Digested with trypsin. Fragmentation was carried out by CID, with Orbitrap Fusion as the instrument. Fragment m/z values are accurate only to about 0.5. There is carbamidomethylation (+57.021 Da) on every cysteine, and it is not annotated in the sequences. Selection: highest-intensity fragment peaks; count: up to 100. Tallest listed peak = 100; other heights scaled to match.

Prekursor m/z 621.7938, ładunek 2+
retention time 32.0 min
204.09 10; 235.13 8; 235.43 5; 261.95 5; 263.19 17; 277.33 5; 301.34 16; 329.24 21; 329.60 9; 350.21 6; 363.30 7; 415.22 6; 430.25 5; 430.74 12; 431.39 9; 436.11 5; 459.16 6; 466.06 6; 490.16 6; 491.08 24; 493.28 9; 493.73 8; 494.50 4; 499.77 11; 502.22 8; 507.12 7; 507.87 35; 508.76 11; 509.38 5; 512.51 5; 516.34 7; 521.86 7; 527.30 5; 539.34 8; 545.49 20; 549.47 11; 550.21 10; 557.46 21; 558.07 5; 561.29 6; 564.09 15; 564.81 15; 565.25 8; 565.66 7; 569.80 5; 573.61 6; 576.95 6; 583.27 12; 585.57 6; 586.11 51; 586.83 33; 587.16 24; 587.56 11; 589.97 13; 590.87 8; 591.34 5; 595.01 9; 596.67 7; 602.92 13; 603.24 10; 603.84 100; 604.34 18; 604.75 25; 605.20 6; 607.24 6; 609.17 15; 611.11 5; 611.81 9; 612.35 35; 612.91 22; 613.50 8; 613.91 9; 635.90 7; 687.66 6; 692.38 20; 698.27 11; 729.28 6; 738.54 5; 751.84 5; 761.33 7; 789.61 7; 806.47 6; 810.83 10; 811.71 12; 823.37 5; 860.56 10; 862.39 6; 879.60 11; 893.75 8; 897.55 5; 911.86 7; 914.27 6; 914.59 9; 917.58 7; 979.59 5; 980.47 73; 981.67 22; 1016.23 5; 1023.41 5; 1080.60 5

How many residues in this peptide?
11 amino acid residues.

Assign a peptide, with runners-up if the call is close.
YVSSNFSEPGR (99%)

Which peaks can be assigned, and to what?
235.13 (a2+); 263.19 (b2+); 329.24 (y3+); 350.21 (b3+); 527.30 (y5-H2O+); 612.35 (prec-H2O++); 692.38 (y6+); 698.27 (b6+); 806.47 (y7+); 980.47 (y9+)

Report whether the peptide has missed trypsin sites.
None present.